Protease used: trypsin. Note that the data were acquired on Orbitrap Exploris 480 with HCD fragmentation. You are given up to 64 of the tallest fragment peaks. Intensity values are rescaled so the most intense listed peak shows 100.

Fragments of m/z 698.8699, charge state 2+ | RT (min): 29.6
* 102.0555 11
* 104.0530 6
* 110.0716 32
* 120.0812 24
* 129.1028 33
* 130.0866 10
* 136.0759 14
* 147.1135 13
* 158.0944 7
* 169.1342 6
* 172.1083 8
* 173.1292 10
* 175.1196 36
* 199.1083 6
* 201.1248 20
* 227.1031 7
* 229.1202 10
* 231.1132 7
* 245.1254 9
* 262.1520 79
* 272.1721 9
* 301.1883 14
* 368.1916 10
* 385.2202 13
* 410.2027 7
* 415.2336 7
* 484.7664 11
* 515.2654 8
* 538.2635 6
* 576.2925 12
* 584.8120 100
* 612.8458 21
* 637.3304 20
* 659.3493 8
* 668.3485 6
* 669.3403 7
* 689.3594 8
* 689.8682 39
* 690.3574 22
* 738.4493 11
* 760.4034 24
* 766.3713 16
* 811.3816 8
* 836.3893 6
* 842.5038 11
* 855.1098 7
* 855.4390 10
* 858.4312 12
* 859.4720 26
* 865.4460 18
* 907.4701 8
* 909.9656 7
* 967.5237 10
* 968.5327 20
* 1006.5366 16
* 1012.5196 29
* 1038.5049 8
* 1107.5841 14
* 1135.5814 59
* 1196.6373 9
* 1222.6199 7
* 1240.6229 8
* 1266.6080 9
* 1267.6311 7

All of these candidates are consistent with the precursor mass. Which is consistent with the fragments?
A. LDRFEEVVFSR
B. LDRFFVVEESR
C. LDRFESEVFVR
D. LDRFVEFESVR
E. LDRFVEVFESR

The answer is LDRFVEVFESR, option E. b and y ion matches: 9 for A, 10 for B, 7 for C, 11 for D and 15 for E.

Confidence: very high, 99%
Fragment annotation:
ion	m/z
imm E	102.0555
imm F	120.0812
y1-NH3	158.0944
y1	175.1196
a2	201.1248
b2	229.1202
y2-NH3	245.1254
y2	262.1520
b3-NH3	368.1916
b3	385.2202
b4-NH3	515.2654
y4	538.2635
y9-NH3²⁺	576.2925
y9²⁺	584.8120
y5	637.3304
p-H2O²⁺	689.8682
p-NH3²⁺	690.3574
b6	760.4034
y6	766.3713
b7	859.4720
y7	865.4460
b8	1006.5366
y8	1012.5196
a9	1107.5841
b9	1135.5814
b10	1222.6199
y10-NH3	1266.6080